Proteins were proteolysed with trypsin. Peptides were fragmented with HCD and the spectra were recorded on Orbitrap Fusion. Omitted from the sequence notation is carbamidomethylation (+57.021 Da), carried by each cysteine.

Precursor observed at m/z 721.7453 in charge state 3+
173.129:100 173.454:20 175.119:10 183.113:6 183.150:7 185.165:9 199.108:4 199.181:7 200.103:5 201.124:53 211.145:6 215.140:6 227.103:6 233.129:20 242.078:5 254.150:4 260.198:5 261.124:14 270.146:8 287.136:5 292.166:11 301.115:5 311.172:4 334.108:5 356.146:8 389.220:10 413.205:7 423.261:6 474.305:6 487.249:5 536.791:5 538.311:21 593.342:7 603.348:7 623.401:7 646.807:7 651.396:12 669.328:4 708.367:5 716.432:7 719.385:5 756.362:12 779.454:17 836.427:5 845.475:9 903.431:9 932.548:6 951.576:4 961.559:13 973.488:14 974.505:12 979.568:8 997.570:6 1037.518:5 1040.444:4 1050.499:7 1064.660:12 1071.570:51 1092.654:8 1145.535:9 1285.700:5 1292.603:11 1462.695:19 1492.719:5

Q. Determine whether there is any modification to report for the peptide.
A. No, none.

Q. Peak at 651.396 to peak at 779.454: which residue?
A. The difference is 128.058, which corresponds to glutamine (Q), residue mass 128.059.

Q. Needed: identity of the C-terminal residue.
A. It is arginine (R).

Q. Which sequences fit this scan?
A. RGPLNIQVTLPEEIEISVR
Est. probability: 99%
Alternative assignments: none

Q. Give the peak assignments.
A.
y1 175.119
int. PEE 356.146
y4 474.305
b5 538.311
y5 603.348
a6 623.401
b6 651.396
y6 716.432
b7 779.454
y7 845.475
a9 951.576
b9-18 961.559
b9 979.568
a10 1064.660
y9 1071.570
b10 1092.654
y11 1285.700

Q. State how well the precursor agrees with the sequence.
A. Computed m/z 721.7426, giving +3.8 ppm error.

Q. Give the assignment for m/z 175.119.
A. m/z 175.119, ion y1, the last residue (R), charge 1+.